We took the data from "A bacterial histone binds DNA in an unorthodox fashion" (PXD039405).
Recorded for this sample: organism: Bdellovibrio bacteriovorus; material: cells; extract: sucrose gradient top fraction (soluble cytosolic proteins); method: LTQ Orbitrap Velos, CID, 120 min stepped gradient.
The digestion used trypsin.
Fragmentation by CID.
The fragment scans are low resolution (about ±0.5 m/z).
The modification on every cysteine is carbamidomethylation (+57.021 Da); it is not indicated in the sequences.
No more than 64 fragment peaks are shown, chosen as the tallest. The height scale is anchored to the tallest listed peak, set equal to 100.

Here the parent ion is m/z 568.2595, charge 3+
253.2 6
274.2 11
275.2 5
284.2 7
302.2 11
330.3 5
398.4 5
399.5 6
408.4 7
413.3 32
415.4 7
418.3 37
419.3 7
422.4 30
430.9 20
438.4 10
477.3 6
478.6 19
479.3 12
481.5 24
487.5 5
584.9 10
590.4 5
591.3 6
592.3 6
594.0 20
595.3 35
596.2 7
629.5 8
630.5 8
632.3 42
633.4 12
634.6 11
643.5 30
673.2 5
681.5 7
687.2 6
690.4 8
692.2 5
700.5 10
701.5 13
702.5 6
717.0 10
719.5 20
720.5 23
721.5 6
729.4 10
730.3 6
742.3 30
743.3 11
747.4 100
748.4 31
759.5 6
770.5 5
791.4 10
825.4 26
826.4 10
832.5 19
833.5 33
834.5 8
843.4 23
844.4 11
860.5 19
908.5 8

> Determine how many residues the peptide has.
15 residues.

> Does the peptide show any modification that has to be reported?
The answer is no.

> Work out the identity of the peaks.
418.3: y3 | 632.3: y5 | 747.4: y6 | 860.5: y7 | 430.9: y7++ | 481.5: y8++ | 253.2: b2 | 595.3: b6 | 742.3: b7 | 843.4: b8 | 422.4: b8++ | 594.0: b11++ | 643.5: b12++ | 700.5: b13++ | 729.4: y6-H2O | 717.0: y13-H2O++ | 825.4: b8-H2O | 413.3: b8-H2O++ | 584.9: b11-H2O++ | 419.3: y3 M+1 | 596.2: b6 M+1 | 633.4: y5 M+1 | 743.3: b7 M+1 | 748.4: y6 M+1 | 826.4: b8-H2O M+1 | 844.4: b8 M+1

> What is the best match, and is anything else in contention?
* DHGADVFTLDDVNER: 0.99

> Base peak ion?
The ion at m/z 747.4 is y6, corresponding to the last 6 residues (DDVNER), charge 1+.

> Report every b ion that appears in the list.
b2, b6, b7, b8, b11, b12 and b13.

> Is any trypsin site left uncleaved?
No, none.